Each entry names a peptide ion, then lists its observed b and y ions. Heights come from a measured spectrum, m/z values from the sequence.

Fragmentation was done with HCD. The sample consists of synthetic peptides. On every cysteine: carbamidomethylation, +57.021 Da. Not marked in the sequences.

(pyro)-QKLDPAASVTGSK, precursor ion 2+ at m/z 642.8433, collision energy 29
  147.11 (30) "y1"
  234.14 (20) "y2"
  240.13 (280) "b2"
  291.17 (60) "y3"
  353.22 (240) "b3"
  392.21 (120) "y4"
  409.22 (100) "y9²⁺"
  466.74 (10) "y10²⁺"
  468.25 (859) "b4"
  491.28 (40) "y5"
  565.30 (20) "b5"
  578.31 (150) "y6"
  636.34 (70) "b6"
  649.35 (150) "y7"
  707.37 (50) "b7"
  720.39 (80) "y8"
  794.40 (10) "b8"
  817.44 (999) "y9"
  932.47 (210) "y10"
  1045.55 (100) "y11"

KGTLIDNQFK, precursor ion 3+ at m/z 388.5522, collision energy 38
  147.11 (923) "y1"
  186.12 (436) "b2"
  287.17 (307) "b3"
  294.18 (512) "y2"
  400.26 (999) "b4"
  422.24 (77) "y3"
  513.34 (51) "b5"
  536.28 (154) "y4"
  628.37 (51) "b6"
  651.31 (256) "y5"

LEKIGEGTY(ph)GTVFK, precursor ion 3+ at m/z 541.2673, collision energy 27
  147.11 (80) "y1"
  197.13 (10) "y3²⁺"
  243.13 (180) "b2"
  294.18 (160) "y2"
  335.69 (20) "b6²⁺"
  371.23 (80) "b3"
  393.25 (40) "y3"
  414.73 (20) "b8²⁺"
  448.20 (130) "y7²⁺"
  476.71 (160) "y8²⁺"
  484.31 (50) "b4"
  494.30 (20) "y4"
  536.24 (10) "b9²⁺"
  551.32 (160) "y5"
  569.74 (20) "y10²⁺"
  615.28 (10) "b11²⁺"
  626.29 (70) "y11²⁺"
  664.81 (10) "b12²⁺"
  670.38 (60) "b6"
  690.33 (999) "y12²⁺"
  727.40 (40) "b7"
  754.86 (699) "y13²⁺"
  794.35 (210) "y6"
  828.45 (20) "b8"
  895.40 (50) "y7"
  952.42 (110) "y8"
  1081.46 (10) "y9"
  1138.48 (110) "y10"
  1251.57 (50) "y11"